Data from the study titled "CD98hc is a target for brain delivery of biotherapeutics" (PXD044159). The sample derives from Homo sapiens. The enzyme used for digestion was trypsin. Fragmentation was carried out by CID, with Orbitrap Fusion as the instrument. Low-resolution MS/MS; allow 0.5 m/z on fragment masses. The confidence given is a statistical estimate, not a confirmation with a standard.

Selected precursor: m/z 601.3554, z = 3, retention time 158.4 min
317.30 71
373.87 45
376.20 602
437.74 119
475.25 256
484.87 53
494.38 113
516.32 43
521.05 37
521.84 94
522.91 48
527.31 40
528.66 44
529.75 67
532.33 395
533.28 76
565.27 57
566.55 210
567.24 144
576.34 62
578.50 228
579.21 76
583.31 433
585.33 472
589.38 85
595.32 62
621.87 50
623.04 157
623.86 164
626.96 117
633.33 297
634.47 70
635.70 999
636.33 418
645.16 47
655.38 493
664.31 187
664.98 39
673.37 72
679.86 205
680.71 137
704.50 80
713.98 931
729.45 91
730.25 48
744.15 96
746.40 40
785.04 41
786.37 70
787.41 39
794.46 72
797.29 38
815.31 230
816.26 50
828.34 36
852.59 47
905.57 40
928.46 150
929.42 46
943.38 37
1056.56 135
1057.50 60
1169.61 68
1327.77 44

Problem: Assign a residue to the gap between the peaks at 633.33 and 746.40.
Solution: The gap is 113.07, which matches leucine or isoleucine (L/I), residue mass 113.08.

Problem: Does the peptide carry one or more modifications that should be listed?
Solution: Yes, a TMT 6/10/11-plex tag on K15.

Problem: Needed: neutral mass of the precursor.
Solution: 1801.044 Da; that is (m/z − 1.00728) times 3.

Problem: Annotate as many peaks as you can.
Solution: 635.70 -> b12++; 713.98 -> b14++; 376.20 -> y1; 655.38 -> b13-H2O++; 585.33 -> b11++; 532.33 -> y3; 633.33 -> y4; 475.25 -> y2; 815.31 -> b8; 664.31 -> b13++; 928.46 -> b9; 1056.56 -> b10; 437.74 -> y6++; 626.96 -> b12-H2O++; 494.38 -> y7++; 744.15 -> y12++; 729.45 -> y5-NH3; 533.28 -> y3 isotope; 673.37 -> b6; 794.46 -> y13++; 317.30 -> y4++; 634.47 -> y4 isotope; 1169.61 -> b11; 529.75 -> y8++; 576.34 -> b11-H2O++; 1057.50 -> b10 isotope; 565.27 -> y9++; 816.26 -> b8 isotope; 621.87 -> y10++; 730.25 -> y5-NH3 isotope; 929.42 -> b9 isotope; 373.87 -> y5++; 528.66 -> b10++; 1327.77 -> b13; 746.40 -> y5; 797.29 -> b8-H2O

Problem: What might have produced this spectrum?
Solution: TLTDELAALQITGVK(tmt)
Assignment confidence: firm, 99%
Could also be: none in contention